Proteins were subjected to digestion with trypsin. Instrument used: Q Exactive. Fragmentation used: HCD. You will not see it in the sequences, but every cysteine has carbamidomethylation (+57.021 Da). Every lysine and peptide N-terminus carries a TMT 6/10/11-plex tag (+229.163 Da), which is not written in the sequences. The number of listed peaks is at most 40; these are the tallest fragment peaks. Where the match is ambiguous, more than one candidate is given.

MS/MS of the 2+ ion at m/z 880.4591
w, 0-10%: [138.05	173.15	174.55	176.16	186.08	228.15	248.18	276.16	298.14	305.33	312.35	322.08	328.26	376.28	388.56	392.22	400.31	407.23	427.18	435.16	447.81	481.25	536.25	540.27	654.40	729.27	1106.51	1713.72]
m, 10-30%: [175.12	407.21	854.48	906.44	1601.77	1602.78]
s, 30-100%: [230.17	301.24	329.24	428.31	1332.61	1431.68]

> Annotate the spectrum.
1332.61: y11
329.24: b1
230.17: whole tag
428.31: b2
301.24: a1
1431.68: y12
175.12: y1
407.21: y3
906.44: y7
854.48: b6
536.25: y4
400.31: a2
427.18: int(PEAE)
1106.51: y9
540.27: int(PEAEL)
654.40: b4
298.14: int(PEA)

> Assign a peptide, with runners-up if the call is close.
{"VVPEAELQEETMR": "99%"}

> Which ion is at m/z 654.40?
What appears at m/z 654.40 is b4, namely the first 4 residues (VVPE), charge 1+.

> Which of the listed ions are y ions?
y1, y3, y4, y7, y9, y11 and y12.

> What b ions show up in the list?
b1, b2, b4 and b6.